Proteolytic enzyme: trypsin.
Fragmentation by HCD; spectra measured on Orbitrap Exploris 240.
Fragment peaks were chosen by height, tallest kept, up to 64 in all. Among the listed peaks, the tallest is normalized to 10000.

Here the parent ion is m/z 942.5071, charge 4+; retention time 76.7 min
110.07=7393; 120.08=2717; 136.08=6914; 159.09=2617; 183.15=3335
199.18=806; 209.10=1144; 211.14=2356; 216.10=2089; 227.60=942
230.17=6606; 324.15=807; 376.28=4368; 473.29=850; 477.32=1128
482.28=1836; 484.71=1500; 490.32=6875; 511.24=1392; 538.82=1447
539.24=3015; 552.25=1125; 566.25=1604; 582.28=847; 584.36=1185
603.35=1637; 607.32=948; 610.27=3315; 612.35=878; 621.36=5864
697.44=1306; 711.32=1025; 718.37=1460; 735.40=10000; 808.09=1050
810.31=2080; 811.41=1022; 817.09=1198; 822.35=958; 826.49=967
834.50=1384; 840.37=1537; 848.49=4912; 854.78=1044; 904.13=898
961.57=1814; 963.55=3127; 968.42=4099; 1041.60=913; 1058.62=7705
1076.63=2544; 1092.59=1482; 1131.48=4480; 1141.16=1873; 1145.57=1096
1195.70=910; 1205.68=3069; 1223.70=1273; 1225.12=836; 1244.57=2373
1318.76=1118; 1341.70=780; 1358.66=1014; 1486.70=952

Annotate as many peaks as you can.
376.28 (y1 +K(tmt)) | 490.32 (y2 +N) | 621.36 (y3 +M) | 735.40 (y4 +N) | 848.49 (y5 +L) | 961.57 (y6 +L) | 1058.62 (y7 +P) | 1205.68 (y8 +F) | 603.35 (y8^2) | 1141.16 (y15^2) | 216.10 (b2 +TN) | 539.24 (b4 +WH) | 610.27 (b5 +A) | 711.32 (b6 +T) | 840.37 (b7 +E) | 968.42 (b8 +Q) | 484.71 (b8^2) | 1131.48 (b9 +Y) | 566.25 (b9^2) | 1244.57 (b10 +I) | 1486.70 (b12 +IE) | 1225.12 (b18^2) | 817.09 (b18^3) | 854.78 (b19^3 +L) | 473.29 (y2-NH3) | 718.37 (y4-NH3) | 1041.60 (y7-NH3) | 822.35 (b7-H2O) | 511.24 (a4) | 582.28 (a5) | 183.15 (int. PL-CO) | 209.10 (int. HA) | 211.14 (int. PL) | 324.15 (int. WH) | 584.36 (int. PEK(tmt)) | 697.44 (int. PEK(tmt)I) | 834.50 (int. PEK(tmt)IH) | 963.55 (int. PEK(tmt)IHE) | 110.07 (H immonium) | 120.08 (F immonium) | 136.08 (Y immonium) | 159.09 (W immonium) | 230.17 (intact tag)

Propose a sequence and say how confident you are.
TNWHATEQYIIEPEK(tmt)IHELFPLLNMNK(tmt) (almost certain)

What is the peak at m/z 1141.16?
The ion y15^2 gives the peak at m/z 1141.16; it corresponds to the last 15 residues (PEKIHELFPLLNMNK), charge 2+.